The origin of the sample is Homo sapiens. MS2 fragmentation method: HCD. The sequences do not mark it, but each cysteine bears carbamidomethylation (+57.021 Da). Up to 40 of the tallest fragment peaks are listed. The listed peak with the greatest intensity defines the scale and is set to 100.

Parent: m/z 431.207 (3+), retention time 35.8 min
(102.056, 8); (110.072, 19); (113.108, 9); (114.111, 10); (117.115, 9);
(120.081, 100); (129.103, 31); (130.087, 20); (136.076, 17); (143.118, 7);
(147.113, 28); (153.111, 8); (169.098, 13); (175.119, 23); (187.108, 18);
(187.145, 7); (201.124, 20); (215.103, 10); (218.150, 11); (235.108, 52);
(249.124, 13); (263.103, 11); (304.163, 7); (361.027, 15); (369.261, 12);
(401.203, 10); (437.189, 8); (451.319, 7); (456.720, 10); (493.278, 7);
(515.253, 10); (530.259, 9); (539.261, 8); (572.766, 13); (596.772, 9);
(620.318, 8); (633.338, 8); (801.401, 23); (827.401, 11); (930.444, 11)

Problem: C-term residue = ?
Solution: That is lysine (K).

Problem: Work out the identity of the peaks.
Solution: 147.113 y1 | 218.150 y2 | 493.278 y4 | 801.401 y7 | 401.203 y7++ | 930.444 y8 | 539.261 y9++ | 596.772 y10++ | 215.103 b2 | 129.103 y1-H2O | 130.087 y1-NH3 | 201.124 y2-NH3 | 456.720 y8-H2O++ | 530.259 y9-H2O++ | 187.108 a2 | 235.108 int(DF-CO) | 263.103 int(DF) | 437.189 int(GNHQ) | 102.056 imm(E) | 110.072 imm(H) | 120.081 imm(F)

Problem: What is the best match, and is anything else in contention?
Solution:
1. VDFEGNHQFAK, confident, 99%